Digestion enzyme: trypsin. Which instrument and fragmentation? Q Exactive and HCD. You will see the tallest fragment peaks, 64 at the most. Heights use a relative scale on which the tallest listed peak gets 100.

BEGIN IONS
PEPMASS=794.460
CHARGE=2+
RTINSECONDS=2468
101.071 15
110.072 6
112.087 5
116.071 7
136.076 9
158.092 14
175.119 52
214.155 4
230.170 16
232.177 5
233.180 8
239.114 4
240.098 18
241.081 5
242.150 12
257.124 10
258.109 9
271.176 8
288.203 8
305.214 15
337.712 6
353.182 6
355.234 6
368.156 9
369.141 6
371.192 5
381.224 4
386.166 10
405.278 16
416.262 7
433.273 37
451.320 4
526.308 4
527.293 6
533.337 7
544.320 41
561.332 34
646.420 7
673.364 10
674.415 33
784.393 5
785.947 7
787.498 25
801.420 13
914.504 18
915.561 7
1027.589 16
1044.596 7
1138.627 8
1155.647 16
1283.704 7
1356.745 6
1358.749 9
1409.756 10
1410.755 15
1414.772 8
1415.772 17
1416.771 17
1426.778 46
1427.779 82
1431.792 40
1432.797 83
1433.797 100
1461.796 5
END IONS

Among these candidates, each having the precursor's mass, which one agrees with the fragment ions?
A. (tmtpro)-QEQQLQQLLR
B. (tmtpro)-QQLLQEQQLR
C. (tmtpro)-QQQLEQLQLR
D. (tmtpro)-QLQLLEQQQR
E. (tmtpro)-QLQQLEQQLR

Final answer: B, (tmtpro)-QQLLQEQQLR. b and y ions with a match: 4 for A, 15 for B, 7 for C, 7 for D and 11 for E.

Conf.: secure
Fragment annotation:
m/z 101.07: immonium Q
m/z 112.09: immonium R-NH3
m/z 158.09: y1-NH3
m/z 175.12: y1
m/z 271.18: y2-NH3
m/z 288.20: y2
m/z 305.21: intact tag
m/z 353.18: internal LQE-H2O
m/z 355.23: internal QLL
m/z 368.16: internal QEQ-H2O
m/z 371.19: internal LQE
m/z 386.17: internal QEQ
m/z 405.28: a1
m/z 416.26: y3
m/z 433.27: b1
m/z 526.31: y4-H2O
m/z 527.29: y4-NH3
m/z 533.34: a2
m/z 544.32: y4
m/z 561.33: b2
m/z 646.42: a3
m/z 673.36: y5
m/z 674.42: b3
m/z 784.39: y6-NH3
m/z 785.95: precursor-NH3++
m/z 787.50: b4
m/z 801.42: y6
m/z 914.50: y7
m/z 915.56: b5
m/z 1027.59: y8
m/z 1044.60: b6
m/z 1138.63: y9-NH3
m/z 1155.65: y9